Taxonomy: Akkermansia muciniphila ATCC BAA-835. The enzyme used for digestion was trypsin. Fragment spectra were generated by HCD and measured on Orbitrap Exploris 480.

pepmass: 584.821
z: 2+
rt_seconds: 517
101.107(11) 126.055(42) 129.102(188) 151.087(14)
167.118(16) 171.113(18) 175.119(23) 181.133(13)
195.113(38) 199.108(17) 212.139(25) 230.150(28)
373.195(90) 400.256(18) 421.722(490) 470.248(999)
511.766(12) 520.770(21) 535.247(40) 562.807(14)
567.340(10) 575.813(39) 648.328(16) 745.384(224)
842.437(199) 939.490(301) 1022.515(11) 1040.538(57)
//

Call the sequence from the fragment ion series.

Precursor record: m/z 584.821 | charge 2+ | neutral mass 1167.627 Da.

Beginning at water plus a proton (19.018), read the y ions from the C-terminus:
y1 175.119: +156.101 = R
y(n) 535.247: +360.128 = residues not identified by this step
y(n) 648.328: +113.081 = L/I
y(n) 745.384: +97.056 = P
y(n) 842.437: +97.053 = P
y(n) 939.490: +97.053 = P
y(n) 1040.538: +101.048 = T
Taking the last y ion from MH+ leaves 128.10 = K

Combined: KTPPPL(360.128 Da)R. These steps give only the mass of each gap. L = Leu or Ile.

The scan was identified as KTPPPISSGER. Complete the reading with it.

SSGE weighs 360.128, for the gap of 360.128.
Calculated mass 1167.625 Da; observed 1167.627 Da.

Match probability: 99%
Fragment annotation:
175.119: y1
535.247: y5
648.328: y6
745.384: y7
373.195: y7++
842.437: y8
421.722: y8++
939.490: y9
470.248: y9++
1040.538: y10
520.770: y10++
230.150: b2
511.766: y10-H2O++
212.139: b2-H2O
101.107: a1
575.813: p-H2O++
167.118: int PP-CO
171.113: int TP-CO
195.113: int PP
199.108: int TP